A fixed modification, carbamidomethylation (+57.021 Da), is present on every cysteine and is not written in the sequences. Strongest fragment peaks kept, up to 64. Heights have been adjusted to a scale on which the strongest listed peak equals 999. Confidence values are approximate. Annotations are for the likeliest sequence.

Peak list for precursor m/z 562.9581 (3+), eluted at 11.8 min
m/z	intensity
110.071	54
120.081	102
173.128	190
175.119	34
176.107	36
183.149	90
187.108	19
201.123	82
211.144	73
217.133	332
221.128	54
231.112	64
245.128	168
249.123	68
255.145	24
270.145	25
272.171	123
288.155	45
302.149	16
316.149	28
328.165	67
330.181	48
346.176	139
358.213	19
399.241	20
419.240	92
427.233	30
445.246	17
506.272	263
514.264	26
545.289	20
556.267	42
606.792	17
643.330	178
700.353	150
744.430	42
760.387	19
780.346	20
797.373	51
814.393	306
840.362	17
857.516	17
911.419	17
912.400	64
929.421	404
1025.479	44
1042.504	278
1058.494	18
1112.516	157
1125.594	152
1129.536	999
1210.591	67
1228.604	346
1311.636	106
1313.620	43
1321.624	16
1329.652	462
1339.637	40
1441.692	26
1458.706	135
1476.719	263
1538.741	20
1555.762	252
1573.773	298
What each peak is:
| m/z | ion |
|---|---|
| 175.119 | y1 |
| 272.171 | y2 |
| 419.240 | y3 |
| 506.272 | y4 |
| 643.330 | y5 |
| 700.353 | y6 |
| 814.393 | y7 |
| 929.421 | y8 |
| 1042.504 | y9 |
| 1129.536 | y10 |
| 1228.604 | y11 |
| 1329.652 | y12 |
| 1476.719 | y13 |
| 1573.773 | y14 |
| 211.144 | b2 |
| 358.213 | b3 |
| 255.145 | y2-NH3 |
| 245.128 | y4-NH3^2+ |
| 797.373 | y7-NH3 |
| 911.419 | y8-H2O |
| 912.400 | y8-NH3 |
| 1025.479 | y9-NH3 |
| 1112.516 | y10-NH3 |
| 556.267 | y10-H2O^2+ |
| 1210.591 | y11-H2O |
| 1311.636 | y12-H2O |
| 1458.706 | y13-H2O |
| 1555.762 | y14-H2O |
| 183.149 | a2 |
| 173.128 | int(TV-CO) |
| 187.108 | int(VS) |
| 201.123 | int(TV) |
| 221.128 | int(FT-CO) |
| 231.112 | int(FT-H2O) |
| 249.123 | int(FT) |
| 270.145 | int(TVS-H2O) |
| 288.155 | int(TVS) |
| 316.149 | int(SLD) |
| 328.165 | int(PFT-H2O) |
| 346.176 | int(PFT) |
| 445.246 | int(PFTV) |
| 110.071 | imm H |
| 120.081 | imm F |
Hits:
1. IPFTVSLDNGHSFPR (near certain)
Modified residues: none
Monoisotopic mass: 1685.8526 Da
Precursor mass error: -0.0 ppm
Matched intensity: 87%
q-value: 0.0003
Neutral mass: 1685.852 Da
Order taken from the database: none

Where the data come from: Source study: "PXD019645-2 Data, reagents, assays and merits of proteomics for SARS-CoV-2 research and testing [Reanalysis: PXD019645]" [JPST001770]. The digest was prepared with trypsin. Spectra were acquired on Orbitrap Fusion Lumos.